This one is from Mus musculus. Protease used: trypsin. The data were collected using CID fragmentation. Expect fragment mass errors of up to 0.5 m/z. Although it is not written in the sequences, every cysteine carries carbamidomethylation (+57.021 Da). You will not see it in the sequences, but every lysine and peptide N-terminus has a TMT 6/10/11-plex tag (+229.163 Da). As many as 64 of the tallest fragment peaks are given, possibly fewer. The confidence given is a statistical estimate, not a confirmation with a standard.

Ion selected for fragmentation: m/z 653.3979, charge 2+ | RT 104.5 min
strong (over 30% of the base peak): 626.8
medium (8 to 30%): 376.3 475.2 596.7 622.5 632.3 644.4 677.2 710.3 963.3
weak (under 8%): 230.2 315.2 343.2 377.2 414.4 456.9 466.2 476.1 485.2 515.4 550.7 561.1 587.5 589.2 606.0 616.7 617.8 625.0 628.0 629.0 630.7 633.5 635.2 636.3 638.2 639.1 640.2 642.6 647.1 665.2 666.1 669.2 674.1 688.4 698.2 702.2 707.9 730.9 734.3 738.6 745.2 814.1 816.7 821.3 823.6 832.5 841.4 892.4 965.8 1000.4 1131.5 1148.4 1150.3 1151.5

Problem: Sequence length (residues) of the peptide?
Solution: 9 amino acid residues.

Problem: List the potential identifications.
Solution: {"IAAFISWLR": "99%"}

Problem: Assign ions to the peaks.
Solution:
  644.4 precursor-H2O(2+)
  963.3 y_8
  632.3 b_4
  832.5 b_6
  343.2 b_1
  315.2 a_1
  1131.5 b_8
  633.5 b_4+i
  485.2 b_3
  892.4 y_7
  821.3 y_6
  561.1 y_4
  1000.4 b_7-H2O
  414.4 b_2

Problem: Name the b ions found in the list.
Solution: b1, b2, b3, b4, b6 and b8.

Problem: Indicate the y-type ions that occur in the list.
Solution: y4, y6, y7 and y8.